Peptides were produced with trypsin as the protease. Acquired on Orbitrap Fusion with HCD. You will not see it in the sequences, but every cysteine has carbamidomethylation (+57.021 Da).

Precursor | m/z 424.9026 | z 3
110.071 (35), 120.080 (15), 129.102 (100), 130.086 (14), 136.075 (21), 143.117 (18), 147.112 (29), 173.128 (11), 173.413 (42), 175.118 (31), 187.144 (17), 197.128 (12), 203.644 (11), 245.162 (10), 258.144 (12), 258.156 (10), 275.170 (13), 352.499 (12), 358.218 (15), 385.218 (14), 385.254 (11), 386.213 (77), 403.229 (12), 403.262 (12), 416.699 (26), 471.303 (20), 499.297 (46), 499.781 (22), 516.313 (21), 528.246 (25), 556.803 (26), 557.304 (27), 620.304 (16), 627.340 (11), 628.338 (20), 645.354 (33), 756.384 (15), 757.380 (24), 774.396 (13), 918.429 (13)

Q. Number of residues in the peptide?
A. The peptide has 10 residues.

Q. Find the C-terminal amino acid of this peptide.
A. K (lysine).

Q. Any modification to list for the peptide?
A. No, nothing to report.

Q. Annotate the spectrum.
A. [(129.102, "y1-H2O"), (130.086, "y1-NH3"), (147.112, "y1"), (258.144, "y2-NH3"), (258.156, "b2"), (275.170, "y2"), (358.218, "a3"), (385.218, "y3-H2O"), (386.213, "b3"), (403.229, "y3"), (471.303, "a4"), (499.297, "b4"), (516.313, "y4"), (627.340, "y5-H2O"), (628.338, "b5"), (645.354, "y5"), (756.384, "y6-H2O"), (757.380, "b6"), (774.396, "y6")]

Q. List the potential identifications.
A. RTQLEEIQQK (secure, 99%)

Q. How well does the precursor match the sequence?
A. The error is +2.0 ppm, given a calculated m/z of 424.9017.

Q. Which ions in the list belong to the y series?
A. y1, y2, y3, y4, y5 and y6.

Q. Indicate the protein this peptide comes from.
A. SEC14 domain and spectrin repeat-containing protein 1 (SESTD1, Q86VW0), residues 271 to 280.